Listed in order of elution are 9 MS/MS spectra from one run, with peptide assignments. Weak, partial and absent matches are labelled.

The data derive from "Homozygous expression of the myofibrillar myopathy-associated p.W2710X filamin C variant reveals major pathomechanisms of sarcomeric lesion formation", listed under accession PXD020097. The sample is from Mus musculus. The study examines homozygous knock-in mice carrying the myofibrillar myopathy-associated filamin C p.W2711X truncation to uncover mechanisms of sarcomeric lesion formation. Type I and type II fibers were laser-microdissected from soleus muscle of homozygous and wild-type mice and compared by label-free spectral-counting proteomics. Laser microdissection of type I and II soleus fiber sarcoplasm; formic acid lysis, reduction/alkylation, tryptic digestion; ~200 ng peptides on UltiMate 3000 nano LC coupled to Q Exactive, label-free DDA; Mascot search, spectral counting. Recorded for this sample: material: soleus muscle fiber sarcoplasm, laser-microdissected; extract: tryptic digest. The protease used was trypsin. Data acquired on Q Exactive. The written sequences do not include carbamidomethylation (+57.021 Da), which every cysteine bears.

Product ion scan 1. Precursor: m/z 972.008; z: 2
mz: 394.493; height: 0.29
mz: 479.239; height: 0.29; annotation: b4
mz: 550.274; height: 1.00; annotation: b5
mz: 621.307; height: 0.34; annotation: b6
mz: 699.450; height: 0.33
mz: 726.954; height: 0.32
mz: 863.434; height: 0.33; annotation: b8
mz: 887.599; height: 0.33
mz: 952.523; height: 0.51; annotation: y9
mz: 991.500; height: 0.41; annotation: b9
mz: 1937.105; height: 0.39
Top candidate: K[Formyl]GQHAAEIQPLAQSHATK
Reliability: doubtful, 25%
Competing matches: [Formyl]-KGQHAAEIQPLAQSHATK, doubtful, 10%
These differ only in where the modification sits.

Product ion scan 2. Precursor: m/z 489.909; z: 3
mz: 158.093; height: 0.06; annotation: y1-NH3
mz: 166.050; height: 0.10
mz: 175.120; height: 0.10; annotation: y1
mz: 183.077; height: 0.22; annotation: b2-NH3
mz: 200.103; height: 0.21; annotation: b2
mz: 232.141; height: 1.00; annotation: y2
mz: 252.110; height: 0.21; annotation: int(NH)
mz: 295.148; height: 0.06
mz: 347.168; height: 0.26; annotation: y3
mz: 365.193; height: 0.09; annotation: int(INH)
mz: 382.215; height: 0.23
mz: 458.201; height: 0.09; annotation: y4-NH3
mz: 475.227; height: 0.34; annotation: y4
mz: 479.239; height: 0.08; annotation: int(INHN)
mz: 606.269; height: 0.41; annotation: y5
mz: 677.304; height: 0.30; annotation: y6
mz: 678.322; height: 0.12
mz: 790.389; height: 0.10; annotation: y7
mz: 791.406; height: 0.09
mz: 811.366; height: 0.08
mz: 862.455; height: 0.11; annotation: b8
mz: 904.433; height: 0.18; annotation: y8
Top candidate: AQINHNIAMQN[Deamidated]GR
Reliability: confident, 99%

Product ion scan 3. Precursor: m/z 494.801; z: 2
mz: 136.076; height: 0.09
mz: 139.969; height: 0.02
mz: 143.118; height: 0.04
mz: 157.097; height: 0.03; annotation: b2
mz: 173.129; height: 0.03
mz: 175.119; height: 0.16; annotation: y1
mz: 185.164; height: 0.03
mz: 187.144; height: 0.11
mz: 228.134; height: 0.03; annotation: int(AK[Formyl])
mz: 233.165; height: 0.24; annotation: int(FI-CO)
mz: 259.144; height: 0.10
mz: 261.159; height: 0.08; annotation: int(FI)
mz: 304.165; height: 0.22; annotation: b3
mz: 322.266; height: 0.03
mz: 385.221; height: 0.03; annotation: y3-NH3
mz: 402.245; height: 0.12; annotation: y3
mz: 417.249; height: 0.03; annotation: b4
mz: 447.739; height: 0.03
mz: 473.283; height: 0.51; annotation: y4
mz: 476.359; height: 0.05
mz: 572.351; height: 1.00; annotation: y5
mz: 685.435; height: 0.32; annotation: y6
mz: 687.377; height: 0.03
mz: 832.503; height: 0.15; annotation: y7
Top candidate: GVFIVAAK[Formyl]R
Reliability: fairly confident, 90%

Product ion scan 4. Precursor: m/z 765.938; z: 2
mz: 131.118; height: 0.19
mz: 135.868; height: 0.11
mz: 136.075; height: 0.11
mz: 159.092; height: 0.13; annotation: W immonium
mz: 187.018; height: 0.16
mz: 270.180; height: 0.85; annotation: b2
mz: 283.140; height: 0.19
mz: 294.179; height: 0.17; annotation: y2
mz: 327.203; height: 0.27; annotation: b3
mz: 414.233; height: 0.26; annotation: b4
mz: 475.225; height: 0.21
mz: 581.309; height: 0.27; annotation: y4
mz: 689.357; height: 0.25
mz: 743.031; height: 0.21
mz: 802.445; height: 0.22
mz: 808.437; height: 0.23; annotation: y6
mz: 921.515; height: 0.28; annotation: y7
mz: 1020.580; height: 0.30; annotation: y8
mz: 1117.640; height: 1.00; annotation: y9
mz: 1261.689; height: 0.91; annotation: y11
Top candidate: LK[Formyl]GSPVIQVTWFK
Reliability: fairly confident, 85%

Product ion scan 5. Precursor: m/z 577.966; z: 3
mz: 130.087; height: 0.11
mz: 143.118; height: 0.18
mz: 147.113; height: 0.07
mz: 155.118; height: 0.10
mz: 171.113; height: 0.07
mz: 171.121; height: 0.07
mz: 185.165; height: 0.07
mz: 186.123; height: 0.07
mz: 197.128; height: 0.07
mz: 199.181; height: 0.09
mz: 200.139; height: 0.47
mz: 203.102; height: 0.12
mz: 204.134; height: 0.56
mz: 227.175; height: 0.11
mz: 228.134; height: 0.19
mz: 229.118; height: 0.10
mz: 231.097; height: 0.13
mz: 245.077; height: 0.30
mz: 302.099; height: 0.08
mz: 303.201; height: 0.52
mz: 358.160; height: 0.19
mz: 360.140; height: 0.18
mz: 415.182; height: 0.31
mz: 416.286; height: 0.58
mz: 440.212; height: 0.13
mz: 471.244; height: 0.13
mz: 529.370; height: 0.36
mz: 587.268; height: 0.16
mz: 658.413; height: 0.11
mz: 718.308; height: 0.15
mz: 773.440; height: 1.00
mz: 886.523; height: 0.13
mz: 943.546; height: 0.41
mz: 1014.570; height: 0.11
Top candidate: unidentified

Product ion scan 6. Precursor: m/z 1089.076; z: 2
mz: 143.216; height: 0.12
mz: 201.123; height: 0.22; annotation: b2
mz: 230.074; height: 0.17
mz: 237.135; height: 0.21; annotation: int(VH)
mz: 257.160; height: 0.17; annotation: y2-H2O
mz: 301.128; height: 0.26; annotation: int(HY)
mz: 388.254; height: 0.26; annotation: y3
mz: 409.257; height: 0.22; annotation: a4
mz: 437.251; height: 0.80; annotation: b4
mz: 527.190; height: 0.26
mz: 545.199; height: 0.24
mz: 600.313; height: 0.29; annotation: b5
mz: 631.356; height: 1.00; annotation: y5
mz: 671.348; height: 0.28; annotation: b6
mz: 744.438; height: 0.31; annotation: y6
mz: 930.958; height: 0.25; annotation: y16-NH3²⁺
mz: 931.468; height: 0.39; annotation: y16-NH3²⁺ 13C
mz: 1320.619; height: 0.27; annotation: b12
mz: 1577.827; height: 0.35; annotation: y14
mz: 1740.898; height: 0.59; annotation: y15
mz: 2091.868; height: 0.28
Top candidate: SLVHYAGTVDYNILGWLQK
Reliability: fairly confident, 90%

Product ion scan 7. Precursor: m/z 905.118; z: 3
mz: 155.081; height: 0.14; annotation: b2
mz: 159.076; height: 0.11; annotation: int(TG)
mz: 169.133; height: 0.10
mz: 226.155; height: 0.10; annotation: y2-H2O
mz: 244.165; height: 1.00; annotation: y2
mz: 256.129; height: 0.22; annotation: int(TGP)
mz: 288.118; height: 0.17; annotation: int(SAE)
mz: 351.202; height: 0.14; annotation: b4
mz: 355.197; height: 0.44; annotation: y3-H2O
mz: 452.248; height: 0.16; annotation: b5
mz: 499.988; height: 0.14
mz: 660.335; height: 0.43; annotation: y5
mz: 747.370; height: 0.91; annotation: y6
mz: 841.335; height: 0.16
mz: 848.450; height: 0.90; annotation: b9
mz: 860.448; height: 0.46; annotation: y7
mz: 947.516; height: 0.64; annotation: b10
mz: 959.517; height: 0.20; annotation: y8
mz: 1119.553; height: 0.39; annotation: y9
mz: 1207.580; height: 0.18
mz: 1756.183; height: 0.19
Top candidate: PGPVTGPIEVSSVSAESCVLSWTEPK
Reliability: fairly confident, 90%

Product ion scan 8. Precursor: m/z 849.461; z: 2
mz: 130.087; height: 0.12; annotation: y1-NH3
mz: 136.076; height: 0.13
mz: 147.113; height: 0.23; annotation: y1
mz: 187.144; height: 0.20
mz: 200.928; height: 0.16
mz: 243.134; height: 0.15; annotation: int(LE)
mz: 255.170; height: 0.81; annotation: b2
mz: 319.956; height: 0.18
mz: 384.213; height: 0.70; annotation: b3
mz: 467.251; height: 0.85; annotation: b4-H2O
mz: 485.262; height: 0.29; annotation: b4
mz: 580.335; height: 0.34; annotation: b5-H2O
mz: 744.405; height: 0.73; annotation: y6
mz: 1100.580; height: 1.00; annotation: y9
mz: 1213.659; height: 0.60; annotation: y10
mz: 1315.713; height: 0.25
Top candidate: [Formyl]-LLETIDQLHLEFAK
Reliability: tentative, 40%

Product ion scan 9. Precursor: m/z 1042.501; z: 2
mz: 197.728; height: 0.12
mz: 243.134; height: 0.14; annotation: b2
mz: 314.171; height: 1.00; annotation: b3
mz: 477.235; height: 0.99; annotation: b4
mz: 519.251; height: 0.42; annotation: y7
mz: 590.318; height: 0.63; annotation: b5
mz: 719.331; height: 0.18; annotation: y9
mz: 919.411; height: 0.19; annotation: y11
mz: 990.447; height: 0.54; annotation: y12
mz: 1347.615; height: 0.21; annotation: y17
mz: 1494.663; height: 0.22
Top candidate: [Formyl]-TLAYLFSGAAAAAEAESGGGGGK
Reliability: tentative, 40%